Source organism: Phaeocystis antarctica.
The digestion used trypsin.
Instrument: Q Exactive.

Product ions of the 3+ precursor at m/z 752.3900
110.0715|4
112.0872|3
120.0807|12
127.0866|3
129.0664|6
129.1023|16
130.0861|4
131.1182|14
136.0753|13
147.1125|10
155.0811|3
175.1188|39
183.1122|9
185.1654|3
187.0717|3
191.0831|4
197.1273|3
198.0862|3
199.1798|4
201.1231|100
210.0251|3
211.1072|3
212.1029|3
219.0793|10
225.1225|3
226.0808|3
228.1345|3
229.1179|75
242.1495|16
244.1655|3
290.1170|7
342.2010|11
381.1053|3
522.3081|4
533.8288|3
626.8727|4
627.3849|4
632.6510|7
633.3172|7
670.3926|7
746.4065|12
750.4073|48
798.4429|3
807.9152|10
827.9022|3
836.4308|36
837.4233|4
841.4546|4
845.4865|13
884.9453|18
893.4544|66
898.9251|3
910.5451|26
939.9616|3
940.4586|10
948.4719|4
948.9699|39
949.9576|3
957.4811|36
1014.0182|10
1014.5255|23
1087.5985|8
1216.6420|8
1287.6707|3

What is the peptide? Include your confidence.
- DLLQNGDC[Carbamidomethyl]SSVRPVVNQVVR (very high, 99%)

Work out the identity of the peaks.
175.12 is y1; 910.55 is y8; 533.83 is y9 2+; 626.87 is y11 2+; 670.39 is y12 2+; 750.41 is y13 2+; 807.92 is y14 2+; 836.43 is y15 2+; 893.45 is y16 2+; 957.48 is y17 2+; 1014.02 is y18 2+; 229.12 is b2; 342.20 is b3; 884.95 is y16-NH3 2+; 948.47 is y17-H2O 2+; 948.97 is y17-NH3 2+; 211.11 is b2-H2O; 201.12 is a2; 197.13 is int. PV; 228.13 is int. QV; 242.15 is int. LQ; 112.09 is R-NH3 immonium; 1014.53 is y18 2+ iso1

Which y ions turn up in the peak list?
y1, y8, y9, y11, y12, y13, y14, y15, y16, y17 and y18.

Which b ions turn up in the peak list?
b2 and b3.

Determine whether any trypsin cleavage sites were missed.
Count: 0.